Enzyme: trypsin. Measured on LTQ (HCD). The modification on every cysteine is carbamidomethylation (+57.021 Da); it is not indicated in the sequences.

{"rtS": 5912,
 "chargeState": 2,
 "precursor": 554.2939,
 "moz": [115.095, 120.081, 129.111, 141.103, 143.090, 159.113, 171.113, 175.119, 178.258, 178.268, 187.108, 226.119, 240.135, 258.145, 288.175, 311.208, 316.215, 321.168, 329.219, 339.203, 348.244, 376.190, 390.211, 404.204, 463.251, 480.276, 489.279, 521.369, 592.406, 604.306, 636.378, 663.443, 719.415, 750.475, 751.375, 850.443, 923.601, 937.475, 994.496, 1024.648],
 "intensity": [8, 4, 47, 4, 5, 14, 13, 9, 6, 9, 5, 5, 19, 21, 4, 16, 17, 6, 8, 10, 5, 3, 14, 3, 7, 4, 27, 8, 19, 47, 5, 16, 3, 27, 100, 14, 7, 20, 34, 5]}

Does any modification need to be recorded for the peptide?
Negative.

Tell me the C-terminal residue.
Arginine, symbol R.

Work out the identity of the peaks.
* 120.081 = F immonium
* 159.113 = internal SV-CO
* 171.113 = b2
* 175.119 = y1
* 187.108 = internal SV
* 240.135 = b3-H2O
* 258.145 = b3
* 339.203 = b4-H2O
* 376.190 = y6 2+
* 390.211 = y3
* 489.279 = y4
* 604.306 = y5
* 751.375 = y6
* 850.443 = y7
* 937.475 = y8
* 994.496 = y9

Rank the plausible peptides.
LGSVFDVTNR
Match confidence: confident
Runners-up: nothing close

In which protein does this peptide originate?
Probable phosphoketolase (RHE_CH03442, Q2K4N7), residues 434 to 443.

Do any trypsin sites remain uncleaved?
Missed sites: 0.